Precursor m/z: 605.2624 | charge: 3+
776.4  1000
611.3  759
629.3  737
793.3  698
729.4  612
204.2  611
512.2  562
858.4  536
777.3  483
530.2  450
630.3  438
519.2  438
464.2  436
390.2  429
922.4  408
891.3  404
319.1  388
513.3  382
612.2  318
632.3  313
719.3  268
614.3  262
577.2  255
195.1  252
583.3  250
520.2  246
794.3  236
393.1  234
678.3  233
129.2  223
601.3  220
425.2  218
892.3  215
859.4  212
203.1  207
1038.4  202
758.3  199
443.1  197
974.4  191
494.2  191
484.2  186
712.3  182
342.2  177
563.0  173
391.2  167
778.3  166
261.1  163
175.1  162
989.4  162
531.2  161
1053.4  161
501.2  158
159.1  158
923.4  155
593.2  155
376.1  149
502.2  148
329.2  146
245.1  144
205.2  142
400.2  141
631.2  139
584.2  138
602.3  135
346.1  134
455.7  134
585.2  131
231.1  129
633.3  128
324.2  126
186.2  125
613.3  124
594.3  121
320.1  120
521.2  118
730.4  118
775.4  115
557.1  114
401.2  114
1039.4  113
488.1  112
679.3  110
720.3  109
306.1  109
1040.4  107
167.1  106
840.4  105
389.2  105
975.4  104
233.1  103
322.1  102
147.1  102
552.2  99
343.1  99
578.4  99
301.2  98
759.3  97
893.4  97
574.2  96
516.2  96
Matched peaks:
* 147.1 = y1
* 167.1 = a2
* 195.1 = b2
* 204.2 = y2
* 301.2 = y3-H2O
* 319.1 = y3
* 324.2 = b3-H2O
* 342.2 = b3
* 390.2 = y4
* 425.2 = b4-H2O
* 443.1 = b4
* 501.2 = y5-H2O
* 512.2 = b5-H2O
* 519.2 = y5
* 530.2 = b5
* 531.2 = b5 13C
* 593.2 = y11++
* 601.3 = a6
* 611.3 = b6-H2O
* 612.2 = b6-H2O 13C
* 614.3 = y6-H2O
* 629.3 = b6
* 632.3 = y6
* 633.3 = y6 13C
* 719.3 = y7
* 720.3 = y7 13C
* 758.3 = b7-H2O or y8-H2O
* 776.4 = y8 or b7
* 891.3 = y9
* 892.3 = y9 13C
* 1038.4 = y10 or b9
Likeliest peptide: HGFTSVM[Oxidation]M[Oxidation]DGSLEADGK [confident, 99%]
Elemental formula: C74H116N20O29S2
Monoisotopic mass: 1812.7659 Da
Mass error: -0.3 ppm
Matched intensity: 43%
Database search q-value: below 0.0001
Stretches of unproven order: H1-G2, D9-G10

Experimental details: Organism: Trichodesmium erythraeum IMS101. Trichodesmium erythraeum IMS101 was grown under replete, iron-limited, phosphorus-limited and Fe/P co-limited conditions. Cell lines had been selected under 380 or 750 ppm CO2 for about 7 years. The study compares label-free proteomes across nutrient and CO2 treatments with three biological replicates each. Conditions of this sample: strain: IMS101. enzyme=trypsin. Acquisition instrument: Orbitrap Fusion. Fragment m/z values are accurate only to about 0.5.